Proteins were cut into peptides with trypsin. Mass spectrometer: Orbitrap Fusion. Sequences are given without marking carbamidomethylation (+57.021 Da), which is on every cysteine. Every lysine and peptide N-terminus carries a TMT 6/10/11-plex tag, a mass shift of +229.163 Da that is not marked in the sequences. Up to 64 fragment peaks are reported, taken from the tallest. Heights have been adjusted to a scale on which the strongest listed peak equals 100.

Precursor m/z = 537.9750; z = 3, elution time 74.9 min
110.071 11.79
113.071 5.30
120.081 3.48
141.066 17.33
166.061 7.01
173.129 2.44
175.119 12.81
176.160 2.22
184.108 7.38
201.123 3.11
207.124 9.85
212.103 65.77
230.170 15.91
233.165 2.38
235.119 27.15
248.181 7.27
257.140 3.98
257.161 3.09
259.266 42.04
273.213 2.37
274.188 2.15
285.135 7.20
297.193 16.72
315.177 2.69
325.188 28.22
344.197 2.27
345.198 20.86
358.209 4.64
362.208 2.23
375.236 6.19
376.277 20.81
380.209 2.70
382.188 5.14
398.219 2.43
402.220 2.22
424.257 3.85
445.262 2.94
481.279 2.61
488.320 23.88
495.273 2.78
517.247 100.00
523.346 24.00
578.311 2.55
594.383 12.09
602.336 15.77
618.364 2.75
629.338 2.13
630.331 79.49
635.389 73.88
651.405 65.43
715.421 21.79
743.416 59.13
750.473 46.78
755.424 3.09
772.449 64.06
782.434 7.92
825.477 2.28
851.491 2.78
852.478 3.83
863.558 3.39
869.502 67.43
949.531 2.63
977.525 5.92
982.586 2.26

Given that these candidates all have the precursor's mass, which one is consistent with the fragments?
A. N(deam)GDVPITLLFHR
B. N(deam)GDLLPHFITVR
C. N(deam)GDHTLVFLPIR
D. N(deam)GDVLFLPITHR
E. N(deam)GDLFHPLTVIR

B

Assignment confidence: 99%
Interpreted peaks:
  517.247 b3
  630.331 b4
  635.389 y5
  869.502 y7
  772.449 y6
  743.416 b5
  235.119 internal PH
  488.320 y4
  715.421 a5
  345.198 b1
  230.170 whole tag
  602.336 a4
  175.119 y1
  110.071 immonium H
  207.124 internal PH-28
  285.135 internal HF
  375.236 y3
  977.525 b7
  382.188 internal PHF
  358.209 y3-17
  257.140 internal HF-28
  852.478 y7-17
  120.081 immonium F
  201.123 internal TV
  755.424 y6-17
  257.161 y2-17
  851.491 y7-18
  495.273 internal LPHF
  618.364 y5-17
  949.531 a7
  173.129 internal TV-28
  398.219 internal HFI
  344.197 internal FIT-18
  982.586 y8
  362.208 internal FIT
  402.220 b2
  274.188 y2